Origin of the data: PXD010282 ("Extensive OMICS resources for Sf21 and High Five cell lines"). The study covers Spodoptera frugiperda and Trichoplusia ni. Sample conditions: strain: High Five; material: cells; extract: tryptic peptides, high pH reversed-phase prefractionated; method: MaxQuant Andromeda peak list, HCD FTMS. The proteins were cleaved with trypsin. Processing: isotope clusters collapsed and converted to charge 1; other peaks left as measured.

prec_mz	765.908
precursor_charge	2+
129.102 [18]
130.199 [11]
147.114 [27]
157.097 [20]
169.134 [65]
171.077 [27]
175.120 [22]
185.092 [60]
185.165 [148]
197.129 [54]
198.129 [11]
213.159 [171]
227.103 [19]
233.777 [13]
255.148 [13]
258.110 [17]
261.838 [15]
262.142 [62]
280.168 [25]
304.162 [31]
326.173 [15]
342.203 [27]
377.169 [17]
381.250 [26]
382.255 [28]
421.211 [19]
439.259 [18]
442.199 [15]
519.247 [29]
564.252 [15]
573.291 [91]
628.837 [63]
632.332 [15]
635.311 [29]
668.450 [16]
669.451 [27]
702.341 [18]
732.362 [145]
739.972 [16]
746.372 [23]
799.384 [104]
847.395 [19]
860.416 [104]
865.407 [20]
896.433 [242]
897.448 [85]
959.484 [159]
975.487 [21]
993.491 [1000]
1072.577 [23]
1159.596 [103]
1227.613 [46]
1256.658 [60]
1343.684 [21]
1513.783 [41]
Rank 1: LVEPVPPPEPVN[Deamidated]DK, high, 99%
Modifications: deamidation on N12
Chemical formula: C70H111N15O23
Share of listed intensity explained: 61%
Cleavages seen: 11 of 13
Order taken from the database: L1-V2, P10-V11
Ions assigned: y1 at 147.11; y2 at 262.14; y3 at 377.17; y5 at 573.29; y6 at 702.34; y7 at 799.38; y8 at 896.43; y9 at 993.49; b2 at 213.16; b3 at 342.20; b4 at 439.26; y1-H2O at 129.10; y9-H2O at 975.49; a2 at 185.17; internal-PV-CO at 169.13; internal-PV at 197.13; internal-EP at 227.10; internal-VEP at 326.17; internal-PPPE at 421.21; internal-PPEPVN[Deamidated] at 635.31